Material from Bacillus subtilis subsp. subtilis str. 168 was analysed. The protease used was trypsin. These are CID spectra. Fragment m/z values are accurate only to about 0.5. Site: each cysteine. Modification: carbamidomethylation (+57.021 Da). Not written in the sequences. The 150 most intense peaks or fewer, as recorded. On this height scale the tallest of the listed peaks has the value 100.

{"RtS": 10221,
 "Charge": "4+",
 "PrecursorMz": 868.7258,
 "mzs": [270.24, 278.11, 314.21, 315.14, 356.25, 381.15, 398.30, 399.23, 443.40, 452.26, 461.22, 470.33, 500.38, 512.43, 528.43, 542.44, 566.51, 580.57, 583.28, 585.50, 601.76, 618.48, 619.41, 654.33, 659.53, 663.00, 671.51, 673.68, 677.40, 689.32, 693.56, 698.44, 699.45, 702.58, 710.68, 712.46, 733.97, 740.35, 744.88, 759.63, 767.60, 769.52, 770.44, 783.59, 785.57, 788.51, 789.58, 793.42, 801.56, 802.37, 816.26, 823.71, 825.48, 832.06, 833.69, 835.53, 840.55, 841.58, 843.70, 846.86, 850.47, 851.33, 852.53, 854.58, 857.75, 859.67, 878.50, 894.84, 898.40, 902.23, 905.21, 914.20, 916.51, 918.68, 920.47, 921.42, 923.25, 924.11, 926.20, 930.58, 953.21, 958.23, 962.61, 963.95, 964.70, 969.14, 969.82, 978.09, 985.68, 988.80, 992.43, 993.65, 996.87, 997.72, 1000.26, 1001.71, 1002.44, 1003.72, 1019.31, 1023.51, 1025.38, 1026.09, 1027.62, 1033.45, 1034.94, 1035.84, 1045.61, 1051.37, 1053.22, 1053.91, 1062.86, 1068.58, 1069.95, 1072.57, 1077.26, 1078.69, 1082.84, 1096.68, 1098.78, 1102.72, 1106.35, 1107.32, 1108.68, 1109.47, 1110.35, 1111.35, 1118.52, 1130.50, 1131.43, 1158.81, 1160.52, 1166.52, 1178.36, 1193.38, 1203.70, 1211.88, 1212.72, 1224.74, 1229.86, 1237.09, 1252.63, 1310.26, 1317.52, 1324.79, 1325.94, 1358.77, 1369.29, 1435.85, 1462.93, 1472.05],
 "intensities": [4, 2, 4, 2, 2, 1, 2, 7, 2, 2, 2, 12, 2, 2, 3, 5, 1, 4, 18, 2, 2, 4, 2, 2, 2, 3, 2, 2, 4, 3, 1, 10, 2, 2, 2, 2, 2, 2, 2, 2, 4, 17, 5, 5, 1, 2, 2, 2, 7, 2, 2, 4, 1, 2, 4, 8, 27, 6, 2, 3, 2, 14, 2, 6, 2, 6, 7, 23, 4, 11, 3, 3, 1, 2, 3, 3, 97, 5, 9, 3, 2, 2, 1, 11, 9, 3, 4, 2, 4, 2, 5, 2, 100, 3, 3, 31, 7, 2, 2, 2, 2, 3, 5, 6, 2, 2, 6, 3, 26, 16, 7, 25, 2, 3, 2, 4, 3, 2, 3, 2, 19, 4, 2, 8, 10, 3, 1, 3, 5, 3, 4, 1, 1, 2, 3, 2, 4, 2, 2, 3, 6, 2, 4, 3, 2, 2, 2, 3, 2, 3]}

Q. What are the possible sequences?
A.
  (carb)-LIEALDAAEGDLLLFGADQFEVVAASLGALRLK, 0.90

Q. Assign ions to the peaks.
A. b2 at 270.24, y3-H2O at 398.30, b4 at 470.33, y4-NH3 at 512.43, b5 at 583.28, b6 at 698.44, b6 13C at 699.45, b7 at 769.52, b7 13C at 770.44, y24^3+ at 835.53, b8 at 840.55, b8 13C at 841.58, y17^2+ at 894.84, y26^3+ at 902.23, y18^2+ at 923.25, y28^3+ at 963.95, y19^2+ at 996.87, y29^3+ at 1001.71, y20^2+ at 1053.22, y31^3+ at 1068.58, y11 at 1098.78, y32^3+ at 1106.35

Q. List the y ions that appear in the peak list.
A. y11, y17, y18, y19, y20, y24, y26, y28, y29, y31 and y32.

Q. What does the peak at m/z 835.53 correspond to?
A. What appears at m/z 835.53 is y24^3+, namely the last 24 residues (GDLLLFGADQFEVVAASLGALRLK), charge 3+.

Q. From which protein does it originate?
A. Aspartate--tRNA(Asp/Asn) ligase (aspS, O32038), residues 382 to 414.